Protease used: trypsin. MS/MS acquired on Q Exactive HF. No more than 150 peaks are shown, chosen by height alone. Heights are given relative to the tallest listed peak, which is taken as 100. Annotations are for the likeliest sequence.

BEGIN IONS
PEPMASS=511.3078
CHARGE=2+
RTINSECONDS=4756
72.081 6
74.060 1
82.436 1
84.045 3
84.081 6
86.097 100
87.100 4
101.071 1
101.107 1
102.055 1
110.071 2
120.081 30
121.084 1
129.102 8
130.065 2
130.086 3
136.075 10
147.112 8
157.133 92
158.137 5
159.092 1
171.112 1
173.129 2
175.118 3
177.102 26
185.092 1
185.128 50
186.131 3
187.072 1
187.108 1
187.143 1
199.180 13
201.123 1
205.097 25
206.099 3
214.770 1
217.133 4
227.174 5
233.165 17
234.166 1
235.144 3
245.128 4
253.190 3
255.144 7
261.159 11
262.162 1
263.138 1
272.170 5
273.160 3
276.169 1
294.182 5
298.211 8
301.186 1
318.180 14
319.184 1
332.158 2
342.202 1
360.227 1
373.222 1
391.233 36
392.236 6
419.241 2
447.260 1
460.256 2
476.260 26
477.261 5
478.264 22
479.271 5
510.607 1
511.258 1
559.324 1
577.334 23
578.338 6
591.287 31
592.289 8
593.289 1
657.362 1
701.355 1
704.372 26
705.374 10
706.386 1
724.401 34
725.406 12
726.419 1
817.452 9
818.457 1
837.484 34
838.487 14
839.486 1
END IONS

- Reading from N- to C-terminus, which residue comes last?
  Lysine, i.e. K.

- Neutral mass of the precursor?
  1020.601 Da, i.e. (m/z − 1.00728) × 2.

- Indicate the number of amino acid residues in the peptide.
  It has 9 residues.

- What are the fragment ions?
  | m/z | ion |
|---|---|
| 72.081 | imm V |
| 84.081 | imm K-NH3 |
| 86.097 | imm L/I |
| 87.100 | imm L/I isotope |
| 101.107 | imm K |
| 120.081 | imm F |
| 121.084 | imm F isotope |
| 129.102 | y1-H2O |
| 130.086 | y1-NH3 |
| 147.112 | y1 |
| 157.133 | a2 |
| 158.137 | a2 isotope |
| 185.092 | internal SP |
| 185.128 | b2 |
| 186.131 | b2 isotope |
| 187.108 | internal VS |
| 199.180 | internal IL-CO |
| 217.133 | internal PF-CO |
| 227.174 | internal IL |
| 233.165 | internal LF-CO |
| 234.166 | internal LF-CO isotope |
| 245.128 | internal PF |
| 261.159 | internal LF |
| 262.162 | internal LF isotope |
| 276.169 | y2-H2O |
| 294.182 | y2 |
| 298.211 | b3 |
| 332.158 | internal SPF |
| 360.227 | internal LFV |
| 373.222 | y3-H2O |
| 391.233 | y3 |
| 392.236 | y3 isotope |
| 447.260 | internal LFVS |
| 460.256 | y4-H2O |
| 478.264 | y4 |
| 479.271 | y4 isotope |
| 559.324 | y5-H2O |
| 577.334 | y5 |
| 578.338 | y5 isotope |
| 724.401 | y6 |
| 725.406 | y6 isotope |
| 837.484 | y7 |
| 838.487 | y7 isotope |
| 839.486 | y7 2nd isotope |

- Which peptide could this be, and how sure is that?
  AILFVSPFK (99%)

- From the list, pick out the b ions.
  b2 and b3.